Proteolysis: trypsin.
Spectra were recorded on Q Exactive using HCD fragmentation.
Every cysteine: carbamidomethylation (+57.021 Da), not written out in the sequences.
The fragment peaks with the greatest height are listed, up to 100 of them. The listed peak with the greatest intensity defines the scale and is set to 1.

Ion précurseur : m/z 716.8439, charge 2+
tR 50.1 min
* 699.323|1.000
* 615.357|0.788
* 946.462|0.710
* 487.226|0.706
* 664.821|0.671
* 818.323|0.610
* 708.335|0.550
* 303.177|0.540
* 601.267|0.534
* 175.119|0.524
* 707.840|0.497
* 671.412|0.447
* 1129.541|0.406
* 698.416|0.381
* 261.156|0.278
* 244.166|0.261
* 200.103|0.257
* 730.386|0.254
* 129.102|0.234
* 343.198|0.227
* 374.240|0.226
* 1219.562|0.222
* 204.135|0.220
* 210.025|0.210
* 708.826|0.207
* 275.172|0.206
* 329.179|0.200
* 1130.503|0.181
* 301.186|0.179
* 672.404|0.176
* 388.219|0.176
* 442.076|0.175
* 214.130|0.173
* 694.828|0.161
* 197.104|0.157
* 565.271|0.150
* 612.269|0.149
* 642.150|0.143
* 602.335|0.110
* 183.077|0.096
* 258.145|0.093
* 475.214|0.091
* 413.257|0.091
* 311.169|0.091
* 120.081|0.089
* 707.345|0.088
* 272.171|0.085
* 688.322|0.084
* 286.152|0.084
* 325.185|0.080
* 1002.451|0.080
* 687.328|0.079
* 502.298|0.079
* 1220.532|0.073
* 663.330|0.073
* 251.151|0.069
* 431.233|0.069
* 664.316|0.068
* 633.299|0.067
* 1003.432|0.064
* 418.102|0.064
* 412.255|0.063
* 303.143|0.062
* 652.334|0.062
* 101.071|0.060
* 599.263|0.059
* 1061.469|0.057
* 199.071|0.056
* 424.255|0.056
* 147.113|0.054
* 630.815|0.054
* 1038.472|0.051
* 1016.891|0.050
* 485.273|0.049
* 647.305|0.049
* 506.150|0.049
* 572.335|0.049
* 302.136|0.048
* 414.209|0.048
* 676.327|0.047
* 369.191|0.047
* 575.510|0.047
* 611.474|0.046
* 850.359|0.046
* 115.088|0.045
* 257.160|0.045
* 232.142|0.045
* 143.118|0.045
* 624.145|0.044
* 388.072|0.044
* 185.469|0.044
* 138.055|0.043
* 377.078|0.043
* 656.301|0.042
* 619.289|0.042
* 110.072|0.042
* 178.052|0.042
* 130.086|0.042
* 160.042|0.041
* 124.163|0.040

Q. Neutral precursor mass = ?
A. Multiplying (m/z − 1.00728) by 2 gives a neutral mass of 1431.673 Da.

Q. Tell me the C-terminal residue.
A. It is arginine (R).

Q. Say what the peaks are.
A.
- 101.07: immonium Q
- 175.12: y1
- 197.10: b2-NH3
- 214.13: b2
- 286.15: y2-NH3
- 303.18: y2
- 414.21: y3-NH3
- 431.23: y3
- 487.23: b5
- 601.27: y11-H2O++
- 615.36: y5
- 688.32: y12++
- 707.84: precursor-H2O++
- 708.34: precursor-NH3++
- 730.39: y6
- 818.32: b8
- 946.46: y8
- 1002.45: b10
- 1061.47: y9
- 1130.50: b11
- 1219.56: y11

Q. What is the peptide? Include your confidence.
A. GRGTDSEDAIQQR
Estimated confidence: 99%

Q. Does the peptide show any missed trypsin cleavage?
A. Cleavage did not occur after R2; the total is 1.

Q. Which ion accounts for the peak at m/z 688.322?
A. The peak at m/z 688.322 is y12++: the last 12 residues (RGTDSEDAIQQR), charge 2+.